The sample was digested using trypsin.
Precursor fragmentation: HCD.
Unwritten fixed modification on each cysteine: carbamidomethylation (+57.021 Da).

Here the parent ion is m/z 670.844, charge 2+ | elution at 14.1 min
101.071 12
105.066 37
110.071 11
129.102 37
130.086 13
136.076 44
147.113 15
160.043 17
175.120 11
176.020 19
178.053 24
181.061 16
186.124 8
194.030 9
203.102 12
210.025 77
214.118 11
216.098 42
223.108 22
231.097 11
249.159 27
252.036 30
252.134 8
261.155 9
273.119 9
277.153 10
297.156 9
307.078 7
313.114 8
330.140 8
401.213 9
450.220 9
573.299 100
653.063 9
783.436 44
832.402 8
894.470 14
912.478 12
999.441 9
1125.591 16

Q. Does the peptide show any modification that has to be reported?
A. Yes: deamidation on Q6.

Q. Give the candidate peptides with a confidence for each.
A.
1) SQGGVQ[Deamidated]PIPSQGGK (0.99)

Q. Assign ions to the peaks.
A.
- 101.071: imm(Q)
- 129.102: y1-H2O
- 130.086: y1-NH3
- 147.113: y1
- 186.124: y2-H2O
- 214.118: internal-GGV
- 216.098: b2
- 261.155: y3
- 273.119: b3
- 313.114: b4-NH3
- 330.140: b4
- 573.299: y6
- 783.436: y8
- 894.470: y9-H2O
- 912.478: y9
- 1125.591: y12

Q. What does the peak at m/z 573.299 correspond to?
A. That's y6 at m/z 573.299, in other words the last 6 residues (PSQGGK), charge 1+.

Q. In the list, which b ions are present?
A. b2, b3 and b4.

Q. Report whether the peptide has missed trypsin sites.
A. Count: 0.